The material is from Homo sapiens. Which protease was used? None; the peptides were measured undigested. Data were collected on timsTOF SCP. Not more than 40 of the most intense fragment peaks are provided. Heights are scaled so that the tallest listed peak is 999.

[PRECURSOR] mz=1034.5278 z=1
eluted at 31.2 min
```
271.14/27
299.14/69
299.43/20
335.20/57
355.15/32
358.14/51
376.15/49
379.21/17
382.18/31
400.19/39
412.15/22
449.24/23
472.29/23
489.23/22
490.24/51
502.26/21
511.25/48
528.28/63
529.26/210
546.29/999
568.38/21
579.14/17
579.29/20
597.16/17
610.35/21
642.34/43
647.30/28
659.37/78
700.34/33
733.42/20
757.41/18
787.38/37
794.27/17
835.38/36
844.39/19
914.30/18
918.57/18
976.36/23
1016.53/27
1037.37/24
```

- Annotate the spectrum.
  335.20: y3, 449.24: y4, 546.29: y5, 659.37: y6, 376.15: b3, 489.23: b4, 700.34: b6, 787.38: b7, 528.28: y5-H2O, 529.26: y5-NH3, 642.34: y6-NH3, 1016.53: parent-H2O, 400.19: internal PNST

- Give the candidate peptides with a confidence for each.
  [Gln->pyro-Glu]-QTYLPNSTK, probability 0.99

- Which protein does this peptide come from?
  Protein HID1 (HID1, Q8IV36), residues 355 to 363.

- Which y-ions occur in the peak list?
  y3, y4, y5 and y6.

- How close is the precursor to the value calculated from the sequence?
  Theoretical m/z = 1034.5153, thus error = +12.1 ppm.